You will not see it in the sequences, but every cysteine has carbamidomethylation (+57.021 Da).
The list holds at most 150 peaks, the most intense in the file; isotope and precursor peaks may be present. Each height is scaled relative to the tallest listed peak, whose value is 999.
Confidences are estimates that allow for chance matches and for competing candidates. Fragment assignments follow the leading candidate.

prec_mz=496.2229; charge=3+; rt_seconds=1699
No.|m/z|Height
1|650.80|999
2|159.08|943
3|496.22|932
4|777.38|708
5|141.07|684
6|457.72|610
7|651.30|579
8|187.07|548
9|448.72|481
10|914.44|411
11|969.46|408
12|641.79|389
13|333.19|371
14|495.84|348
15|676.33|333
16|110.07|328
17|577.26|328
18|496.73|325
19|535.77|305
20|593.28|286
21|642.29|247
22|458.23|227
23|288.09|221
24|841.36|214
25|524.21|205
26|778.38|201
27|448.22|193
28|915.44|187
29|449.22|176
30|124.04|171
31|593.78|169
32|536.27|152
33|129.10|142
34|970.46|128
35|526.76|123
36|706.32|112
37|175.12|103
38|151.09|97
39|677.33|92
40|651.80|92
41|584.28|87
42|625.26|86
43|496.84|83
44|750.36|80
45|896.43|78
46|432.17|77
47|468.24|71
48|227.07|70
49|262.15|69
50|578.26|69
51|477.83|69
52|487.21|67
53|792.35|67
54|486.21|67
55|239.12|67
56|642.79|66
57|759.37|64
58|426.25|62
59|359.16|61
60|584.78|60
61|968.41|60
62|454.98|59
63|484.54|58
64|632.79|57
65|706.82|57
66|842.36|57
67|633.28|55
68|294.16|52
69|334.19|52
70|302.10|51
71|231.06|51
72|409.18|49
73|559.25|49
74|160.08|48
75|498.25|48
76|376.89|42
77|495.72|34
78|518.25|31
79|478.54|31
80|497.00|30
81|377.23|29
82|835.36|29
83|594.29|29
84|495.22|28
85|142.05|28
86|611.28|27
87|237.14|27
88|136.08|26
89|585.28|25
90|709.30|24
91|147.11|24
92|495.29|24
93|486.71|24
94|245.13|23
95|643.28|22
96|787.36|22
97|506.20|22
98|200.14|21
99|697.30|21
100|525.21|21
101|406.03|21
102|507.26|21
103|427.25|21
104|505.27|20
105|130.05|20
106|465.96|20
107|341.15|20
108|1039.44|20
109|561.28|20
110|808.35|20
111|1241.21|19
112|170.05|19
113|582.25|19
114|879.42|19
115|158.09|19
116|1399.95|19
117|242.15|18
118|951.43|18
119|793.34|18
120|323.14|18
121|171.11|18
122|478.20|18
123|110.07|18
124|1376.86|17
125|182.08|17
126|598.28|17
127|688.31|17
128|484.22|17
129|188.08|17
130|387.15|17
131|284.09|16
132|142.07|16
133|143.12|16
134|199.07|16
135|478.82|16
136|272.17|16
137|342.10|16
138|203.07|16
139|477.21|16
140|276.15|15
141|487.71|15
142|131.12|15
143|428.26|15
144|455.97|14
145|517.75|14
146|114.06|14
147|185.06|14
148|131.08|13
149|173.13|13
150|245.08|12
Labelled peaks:
y1 +R 175.12
y2 +S 262.15
y3 +A 333.19
y4 +D 448.22
y5 +E 577.26
y6 +V 676.33
y7 +T 777.38
y8 +H 914.44
y8++ 457.72
y9++ +V 507.26
y10++ +G 535.77
y11++ +D 593.28
y12++ +D 650.80
y13+++ +E 477.21
b2 +GE 187.07
b3 +D 302.10
b10 1039.44
y1-NH3 158.09
y2-NH3 245.13
y5-H2O 559.25
y7-H2O 759.37
y8-H2O 896.43
y8-H2O++ 448.72
y9-H2O++ 498.25
y10-H2O++ 526.76
y11-H2O++ 584.28
y12-H2O++ 641.79
y13-H2O++ 706.32
b3-H2O 284.09
a2 159.08
precursor+++ 496.22
int. DD-CO 203.07
int. ED-H2O 227.07
int. DD 231.06
int. VH 237.14
int. HT 239.12
int. ED 245.08
int. DDG 288.09
int. GVH 294.16
int. DDGV 387.15
imm(H) 110.07
a2 13C 160.08
b2 13C 188.08
y3 13C 334.19
y8-H2O++ 13C 449.22
y8++ 13C 458.23
y10++ 13C 536.27
y5 13C 578.26
y11-H2O++ 13C 584.78
y11-H2O++ 13C2 585.28
y11++ 13C 593.78
y11++ 13C2 594.29
y12-H2O++ 13C 642.29
y12-H2O++ 13C2 642.79
y12++ 13C 651.30
y12++ 13C2 651.80
y6 13C 677.33
y13-H2O++ 13C 706.82
y7 13C 778.38
y8 13C 915.44
Call: GEDDGVHTVEDASR (confidence 99%)
Modifications: none; Mass error: +9.2 ppm; Cleavages seen: 13 of 13; Measured neutral mass: 1485.647 Da; Order not shown by the fragments: none

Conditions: The origin of the sample is Homo sapiens. These are HCD spectra.